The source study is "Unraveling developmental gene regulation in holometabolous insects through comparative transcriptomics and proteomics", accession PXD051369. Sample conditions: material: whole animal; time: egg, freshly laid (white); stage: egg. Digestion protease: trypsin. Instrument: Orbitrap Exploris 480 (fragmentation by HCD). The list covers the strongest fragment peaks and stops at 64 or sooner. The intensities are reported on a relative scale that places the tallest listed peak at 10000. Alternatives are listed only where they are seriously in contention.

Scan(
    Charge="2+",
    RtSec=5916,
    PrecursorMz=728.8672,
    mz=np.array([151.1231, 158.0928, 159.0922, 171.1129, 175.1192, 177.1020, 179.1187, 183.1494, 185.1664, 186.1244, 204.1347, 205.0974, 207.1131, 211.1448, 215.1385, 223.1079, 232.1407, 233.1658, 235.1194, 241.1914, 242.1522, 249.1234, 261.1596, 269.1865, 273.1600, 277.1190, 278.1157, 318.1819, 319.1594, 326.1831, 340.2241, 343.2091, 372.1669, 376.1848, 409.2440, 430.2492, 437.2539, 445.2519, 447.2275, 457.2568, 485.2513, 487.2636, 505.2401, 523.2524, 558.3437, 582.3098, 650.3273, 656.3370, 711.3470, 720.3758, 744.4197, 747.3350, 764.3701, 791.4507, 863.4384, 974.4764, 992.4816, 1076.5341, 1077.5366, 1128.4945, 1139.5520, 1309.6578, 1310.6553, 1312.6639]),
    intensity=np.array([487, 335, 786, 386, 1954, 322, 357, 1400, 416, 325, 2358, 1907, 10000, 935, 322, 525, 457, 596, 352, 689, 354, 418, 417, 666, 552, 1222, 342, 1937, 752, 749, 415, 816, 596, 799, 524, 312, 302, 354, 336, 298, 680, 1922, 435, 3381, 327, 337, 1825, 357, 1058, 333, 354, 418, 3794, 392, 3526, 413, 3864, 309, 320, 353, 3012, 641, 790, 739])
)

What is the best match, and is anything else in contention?
  FGLFEVNYGSPAR | 0.99

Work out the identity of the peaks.
158.0928 y1-NH3, 171.1129 GL internal, 175.1192 y1, 177.1020 a2, 205.0974 b2, 233.1658 LF-CO internal, 249.1234 FE-CO internal, 261.1596 LF internal, 277.1190 FE internal, 278.1157 NY internal, 318.1819 b3, 326.1831 y3-NH3, 343.2091 y3, 376.1848 FEV internal, 447.2275 GLFE internal, 487.2636 y5, 650.3273 y6, 764.3701 y7, 863.4384 y8, 974.4764 y9-H2O, 992.4816 y9, 1139.5520 y10, 1309.6578 y12, 1310.6553 y12 13C